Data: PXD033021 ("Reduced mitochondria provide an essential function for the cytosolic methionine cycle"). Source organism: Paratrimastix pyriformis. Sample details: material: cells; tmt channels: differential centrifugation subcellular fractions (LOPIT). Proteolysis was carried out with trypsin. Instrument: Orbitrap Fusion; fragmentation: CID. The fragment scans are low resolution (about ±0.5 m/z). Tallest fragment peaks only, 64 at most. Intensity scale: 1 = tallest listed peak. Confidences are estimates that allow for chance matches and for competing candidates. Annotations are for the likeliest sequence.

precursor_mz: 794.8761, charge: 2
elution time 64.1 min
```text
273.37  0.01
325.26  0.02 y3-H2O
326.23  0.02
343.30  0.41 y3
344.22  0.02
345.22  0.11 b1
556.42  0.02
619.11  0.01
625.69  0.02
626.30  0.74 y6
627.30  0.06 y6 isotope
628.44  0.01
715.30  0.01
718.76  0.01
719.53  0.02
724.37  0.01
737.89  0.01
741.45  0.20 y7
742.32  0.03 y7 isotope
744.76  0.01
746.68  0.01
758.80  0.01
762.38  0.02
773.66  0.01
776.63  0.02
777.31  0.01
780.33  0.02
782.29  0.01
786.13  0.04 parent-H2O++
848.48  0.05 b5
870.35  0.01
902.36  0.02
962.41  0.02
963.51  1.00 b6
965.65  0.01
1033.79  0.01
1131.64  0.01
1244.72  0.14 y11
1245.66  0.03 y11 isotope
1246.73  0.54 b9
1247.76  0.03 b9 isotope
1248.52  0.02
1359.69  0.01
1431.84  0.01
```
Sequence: (tmt)-DPNYEDPADPAR
Estimated probability: 99%
Lower-ranked matches: none in contention
Elemental formula: C65[13C]4H102N17[15N]O25
Monoisotopic mass: 1587.7368 Da
Precursor mass error: +0.5 ppm
Bonds covered: 4 of 11